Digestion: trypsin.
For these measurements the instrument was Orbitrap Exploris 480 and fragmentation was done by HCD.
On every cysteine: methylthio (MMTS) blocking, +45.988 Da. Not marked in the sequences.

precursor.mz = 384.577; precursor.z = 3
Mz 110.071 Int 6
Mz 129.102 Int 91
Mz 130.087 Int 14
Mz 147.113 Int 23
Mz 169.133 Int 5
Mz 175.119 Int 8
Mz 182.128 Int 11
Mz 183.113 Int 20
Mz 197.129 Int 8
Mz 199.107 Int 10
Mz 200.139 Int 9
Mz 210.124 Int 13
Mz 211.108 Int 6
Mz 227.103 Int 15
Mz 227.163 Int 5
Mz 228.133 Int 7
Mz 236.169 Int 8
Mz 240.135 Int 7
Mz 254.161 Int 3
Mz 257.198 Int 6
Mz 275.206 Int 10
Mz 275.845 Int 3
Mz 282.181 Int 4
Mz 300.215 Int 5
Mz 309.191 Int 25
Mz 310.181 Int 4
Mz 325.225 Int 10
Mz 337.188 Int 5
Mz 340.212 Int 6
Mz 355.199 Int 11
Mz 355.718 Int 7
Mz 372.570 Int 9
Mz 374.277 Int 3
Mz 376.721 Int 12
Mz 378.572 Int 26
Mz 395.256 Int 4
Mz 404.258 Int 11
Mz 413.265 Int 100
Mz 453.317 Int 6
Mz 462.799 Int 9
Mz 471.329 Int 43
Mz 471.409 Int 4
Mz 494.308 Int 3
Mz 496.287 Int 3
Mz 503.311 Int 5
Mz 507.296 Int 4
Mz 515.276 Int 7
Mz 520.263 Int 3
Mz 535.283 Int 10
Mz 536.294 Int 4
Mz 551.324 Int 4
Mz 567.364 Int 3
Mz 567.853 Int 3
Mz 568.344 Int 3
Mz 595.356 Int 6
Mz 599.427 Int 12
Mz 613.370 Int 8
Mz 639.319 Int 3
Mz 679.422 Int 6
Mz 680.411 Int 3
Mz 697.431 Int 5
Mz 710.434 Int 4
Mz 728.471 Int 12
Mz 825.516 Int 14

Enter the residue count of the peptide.
Its length is 10 residues.

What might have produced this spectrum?
1. QVVPEKPVKK	high

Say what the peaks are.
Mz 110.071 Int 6 [?]
Mz 129.102 Int 91 [y1-H2O+]
Mz 130.087 Int 14 [y1-NH3+]
Mz 147.113 Int 23 [y1+]
Mz 169.133 Int 5 [internal VP-CO]
Mz 175.119 Int 8 [?]
Mz 182.128 Int 11 [?]
Mz 183.113 Int 20 [?]
Mz 197.129 Int 8 [internal VP]
Mz 199.107 Int 10 [internal PE-CO]
Mz 200.139 Int 9 [a2+]
Mz 210.124 Int 13 [b2-H2O+]
Mz 211.108 Int 6 [b2-NH3+]
Mz 227.103 Int 15 [internal PE]
Mz 227.163 Int 5 [?]
Mz 228.133 Int 7 [b2+]
Mz 236.169 Int 8 [y4++]
Mz 240.135 Int 7 [?]
Mz 254.161 Int 3 [?]
Mz 257.198 Int 6 [y2-H2O+]
Mz 275.206 Int 10 [y2+]
Mz 275.845 Int 3 [y7+++]
Mz 282.181 Int 4 [?]
Mz 300.215 Int 5 [y5++]
Mz 309.191 Int 25 [b3-H2O+]
Mz 310.181 Int 4 [b3-NH3+]
Mz 325.225 Int 10 [internal KPV]
Mz 337.188 Int 5 [internal PEK-H2O]
Mz 340.212 Int 6 [?]
Mz 355.199 Int 11 [internal PEK]
Mz 355.718 Int 7 [?]
Mz 372.570 Int 9 [?]
Mz 374.277 Int 3 [y3+]
Mz 376.721 Int 12 [?]
Mz 378.572 Int 26 [precursor-H2O+++]
Mz 395.256 Int 4 [?]
Mz 404.258 Int 11 [y7-H2O++]
Mz 413.265 Int 100 [y7++]
Mz 453.317 Int 6 [y4-H2O+]
Mz 462.799 Int 9 [y8++]
Mz 471.329 Int 43 [y4+]
Mz 471.409 Int 4 [?]
Mz 494.308 Int 3 [b9-H2O++]
Mz 496.287 Int 3 [?]
Mz 503.311 Int 5 [b9++]
Mz 507.296 Int 4 [?]
Mz 515.276 Int 7 [?]
Mz 520.263 Int 3 [?]
Mz 535.283 Int 10 [b5-H2O+]
Mz 536.294 Int 4 [?]
Mz 551.324 Int 4 [internal PEKPV]
Mz 567.364 Int 3 [?]
Mz 567.853 Int 3 [?]
Mz 568.344 Int 3 [?]
Mz 595.356 Int 6 [?]
Mz 599.427 Int 12 [y5+]
Mz 613.370 Int 8 [?]
Mz 639.319 Int 3 [?]
Mz 679.422 Int 6 [?]
Mz 680.411 Int 3 [?]
Mz 697.431 Int 5 [?]
Mz 710.434 Int 4 [?]
Mz 728.471 Int 12 [y6+]
Mz 825.516 Int 14 [y7+]